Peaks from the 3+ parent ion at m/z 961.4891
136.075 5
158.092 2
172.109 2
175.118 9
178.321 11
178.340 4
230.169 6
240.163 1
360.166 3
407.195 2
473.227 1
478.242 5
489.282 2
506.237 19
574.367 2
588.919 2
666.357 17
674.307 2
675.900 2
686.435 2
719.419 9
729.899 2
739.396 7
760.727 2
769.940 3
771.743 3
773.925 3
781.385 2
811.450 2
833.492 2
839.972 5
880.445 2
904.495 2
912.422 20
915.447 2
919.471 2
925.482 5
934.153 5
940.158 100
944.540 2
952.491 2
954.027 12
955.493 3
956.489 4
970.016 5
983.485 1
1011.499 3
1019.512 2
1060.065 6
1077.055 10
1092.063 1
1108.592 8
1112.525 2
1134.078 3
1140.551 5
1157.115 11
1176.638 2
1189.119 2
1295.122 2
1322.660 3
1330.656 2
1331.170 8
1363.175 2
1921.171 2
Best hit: [+42.0106]-SYGRPPPDVEGM[+15.9949]TSLK[+229.1629]VDNLTYR (confidence 0.99)
PTMs: acetylation on the N-terminus, oxidation on M12 and a TMT 6/10/11-plex tag on K16
Precursor error: -1.0 ppm
Bonds covered: 11 of 22
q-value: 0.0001
From protein: Serine/arginine-rich splicing factor 2 (SRSF2, Q01130)
Protein positions: 2-24
Species: Homo sapiens
Order not fixed by the main ion series: S1-R4, P7-D8, E10-M12, L15-K16, N19-Y22
Annotated peaks: 175.118 -> y1 +R, 666.357 -> y5, 781.385 -> y6 +D, 880.445 -> y7 +V, 675.900 -> y9++ +LK[+229.1629], 719.419 -> y10++ +S, 769.940 -> y11++ +T, 1092.063 -> y17++, 1189.119 -> y19++ +PP, 506.237 -> b4, 912.422 -> b8, 1011.499 -> b9 +V, 158.092 -> y1-NH3, 1060.065 -> y17-CH4SO++, 1157.115 -> y19-CH4SO++, 478.242 -> a4, 940.158 -> p-CH4SO+++, 955.493 -> p-H2O+++, 407.195 -> int. PPPD, 136.075 -> imm Y, 230.169 -> whole tag

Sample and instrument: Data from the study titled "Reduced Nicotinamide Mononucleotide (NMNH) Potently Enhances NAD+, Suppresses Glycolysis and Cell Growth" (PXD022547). Origin (species): Homo sapiens. The digest was prepared with trypsin. These are HCD spectra acquired on Orbitrap Fusion Lumos.